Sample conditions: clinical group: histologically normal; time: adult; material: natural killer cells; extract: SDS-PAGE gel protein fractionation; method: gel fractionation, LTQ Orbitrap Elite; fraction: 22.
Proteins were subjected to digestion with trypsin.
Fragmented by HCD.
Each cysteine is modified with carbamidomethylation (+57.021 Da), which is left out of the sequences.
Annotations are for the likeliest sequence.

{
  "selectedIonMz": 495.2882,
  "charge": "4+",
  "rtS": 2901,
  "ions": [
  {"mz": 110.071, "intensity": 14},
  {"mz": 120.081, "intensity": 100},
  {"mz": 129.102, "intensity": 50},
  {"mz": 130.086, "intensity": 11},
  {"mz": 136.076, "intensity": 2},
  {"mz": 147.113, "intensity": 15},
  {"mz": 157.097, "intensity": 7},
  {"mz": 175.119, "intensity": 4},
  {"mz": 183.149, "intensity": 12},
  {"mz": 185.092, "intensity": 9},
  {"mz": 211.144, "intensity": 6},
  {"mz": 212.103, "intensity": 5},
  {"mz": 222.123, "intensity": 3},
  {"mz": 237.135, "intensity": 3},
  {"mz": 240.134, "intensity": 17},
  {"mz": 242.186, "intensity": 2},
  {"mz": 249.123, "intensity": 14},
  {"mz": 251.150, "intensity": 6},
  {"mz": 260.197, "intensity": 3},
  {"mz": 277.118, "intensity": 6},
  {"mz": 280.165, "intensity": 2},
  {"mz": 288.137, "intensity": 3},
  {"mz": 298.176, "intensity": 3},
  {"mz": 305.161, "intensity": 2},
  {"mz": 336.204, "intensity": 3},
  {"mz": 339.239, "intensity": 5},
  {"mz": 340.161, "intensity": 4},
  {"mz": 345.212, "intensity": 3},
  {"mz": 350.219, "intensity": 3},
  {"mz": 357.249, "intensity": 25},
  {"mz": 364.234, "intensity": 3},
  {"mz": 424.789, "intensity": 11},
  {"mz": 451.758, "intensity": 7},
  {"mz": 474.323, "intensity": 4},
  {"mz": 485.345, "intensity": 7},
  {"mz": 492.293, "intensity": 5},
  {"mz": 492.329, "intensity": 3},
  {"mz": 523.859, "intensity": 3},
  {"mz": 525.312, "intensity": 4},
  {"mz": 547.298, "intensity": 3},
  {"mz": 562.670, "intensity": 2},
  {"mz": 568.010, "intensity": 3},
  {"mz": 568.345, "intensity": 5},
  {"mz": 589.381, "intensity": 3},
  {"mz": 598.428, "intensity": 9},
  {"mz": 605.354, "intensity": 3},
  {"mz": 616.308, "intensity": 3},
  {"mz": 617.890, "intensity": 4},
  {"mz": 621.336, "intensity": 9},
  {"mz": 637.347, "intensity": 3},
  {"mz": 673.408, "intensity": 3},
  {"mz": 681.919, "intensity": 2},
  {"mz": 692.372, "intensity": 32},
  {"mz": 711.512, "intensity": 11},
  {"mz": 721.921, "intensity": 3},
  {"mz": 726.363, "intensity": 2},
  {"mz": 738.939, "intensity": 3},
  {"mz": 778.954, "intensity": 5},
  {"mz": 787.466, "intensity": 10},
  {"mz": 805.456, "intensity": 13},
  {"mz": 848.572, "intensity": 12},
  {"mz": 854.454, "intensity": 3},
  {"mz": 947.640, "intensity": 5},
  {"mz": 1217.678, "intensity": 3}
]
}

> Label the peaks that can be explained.
110.071: imm H
120.081: imm F
129.102: y1-H2O
130.086: y1-NH3
147.113: y1
183.149: internal PI-CO
211.144: internal PI
212.103: internal PN
237.135: internal VH
242.186: y2-H2O
249.123: a2
251.150: internal HL
260.197: y2
277.118: b2
288.137: internal GMV
336.204: internal VVH
339.239: y3-H2O
340.161: internal PNQ
350.219: internal VHL
357.249: y3
364.234: internal HLL
424.789: y7^2
474.323: y8^2
485.345: y4
492.329: internal HLLK
523.859: y9^2
525.312: y14^3
568.010: y15^3
568.345: y15^3 13C
589.381: y10^2
598.428: y5
616.308: b5
617.890: y11^2
673.408: y12-NH3^2
681.919: y12^2
711.512: y6
726.363: b6-H2O
738.939: y13^2
778.954: y14-NH3^2
787.466: y14^2
848.572: y7
947.640: y8

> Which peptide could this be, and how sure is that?
1. FEKPNQGMVVHLLKPIK, confident